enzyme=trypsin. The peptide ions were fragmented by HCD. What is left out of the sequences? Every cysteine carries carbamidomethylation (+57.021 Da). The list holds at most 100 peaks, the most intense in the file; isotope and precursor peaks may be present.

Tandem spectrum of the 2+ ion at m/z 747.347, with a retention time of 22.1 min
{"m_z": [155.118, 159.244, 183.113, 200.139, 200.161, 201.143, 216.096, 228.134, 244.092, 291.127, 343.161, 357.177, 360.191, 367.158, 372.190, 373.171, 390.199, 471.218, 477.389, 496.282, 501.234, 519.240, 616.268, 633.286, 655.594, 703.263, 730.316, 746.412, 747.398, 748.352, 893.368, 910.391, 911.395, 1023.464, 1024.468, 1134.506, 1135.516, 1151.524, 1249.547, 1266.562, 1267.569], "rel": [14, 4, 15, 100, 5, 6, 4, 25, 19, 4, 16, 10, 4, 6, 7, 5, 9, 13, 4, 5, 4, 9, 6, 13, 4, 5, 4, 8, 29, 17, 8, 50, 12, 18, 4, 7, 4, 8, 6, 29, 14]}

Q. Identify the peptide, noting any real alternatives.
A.
1) NIDQIYNNEQDK (prob. 0.99)

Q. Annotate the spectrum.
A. 390.199 = y3, 519.240 = y4, 633.286 = y5, 910.391 = y7, 1023.464 = y8, 1151.524 = y9, 1266.562 = y10, 228.134 = b2, 343.161 = b3, 471.218 = b4, 372.190 = y3-H2O, 373.171 = y3-NH3, 501.234 = y4-H2O, 893.368 = y7-NH3, 1134.506 = y9-NH3, 1249.547 = y10-NH3, 200.139 = a2, 216.096 = int. DQ-CO, 244.092 = int. DQ, 357.177 = int. IDQ, 201.143 = a2 M+1, 911.395 = y7 M+1, 1024.468 = y8 M+1, 1135.516 = y9-NH3 M+1, 1267.569 = y10 M+1

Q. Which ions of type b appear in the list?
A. b2, b3 and b4.

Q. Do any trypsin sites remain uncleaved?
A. No missed sites.